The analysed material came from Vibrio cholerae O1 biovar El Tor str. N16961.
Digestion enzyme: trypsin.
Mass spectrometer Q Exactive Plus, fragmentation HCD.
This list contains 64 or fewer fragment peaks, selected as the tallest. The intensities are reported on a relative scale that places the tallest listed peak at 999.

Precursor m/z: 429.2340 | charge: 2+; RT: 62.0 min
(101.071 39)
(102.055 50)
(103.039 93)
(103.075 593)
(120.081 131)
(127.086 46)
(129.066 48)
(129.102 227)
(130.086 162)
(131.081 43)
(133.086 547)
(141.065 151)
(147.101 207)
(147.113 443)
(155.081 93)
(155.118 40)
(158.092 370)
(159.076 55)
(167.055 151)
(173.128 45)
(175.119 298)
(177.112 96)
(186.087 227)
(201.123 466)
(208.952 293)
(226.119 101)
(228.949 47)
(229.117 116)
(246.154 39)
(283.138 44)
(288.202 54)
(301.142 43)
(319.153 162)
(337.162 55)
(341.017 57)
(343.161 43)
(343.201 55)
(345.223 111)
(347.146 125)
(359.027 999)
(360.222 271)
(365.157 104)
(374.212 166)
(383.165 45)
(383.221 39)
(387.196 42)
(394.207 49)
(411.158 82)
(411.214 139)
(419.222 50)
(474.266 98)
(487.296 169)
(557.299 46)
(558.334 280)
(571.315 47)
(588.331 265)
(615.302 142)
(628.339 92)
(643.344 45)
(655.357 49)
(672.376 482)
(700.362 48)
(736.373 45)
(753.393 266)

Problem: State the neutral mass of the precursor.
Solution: With 1.00728 as the proton mass, (m/z − 1.00728) × 2 = 856.453 Da.

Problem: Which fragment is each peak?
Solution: [(175.119, "y1 +R"), (246.154, "y2 +A"), (374.212, "y3 +Q"), (487.296, "y4 +I"), (558.334, "y5 +A"), (672.376, "y6 +N"), (186.087, "b2 +NA"), (655.357, "y6-NH3"), (158.092, "a2"), (101.071, "imm(Q)")]

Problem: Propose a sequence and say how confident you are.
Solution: NANAIQAR, 0.99

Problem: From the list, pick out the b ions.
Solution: b2.

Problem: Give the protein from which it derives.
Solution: DUF3466 family protein (VC_1485, Q9KRZ8), residues 196 to 203.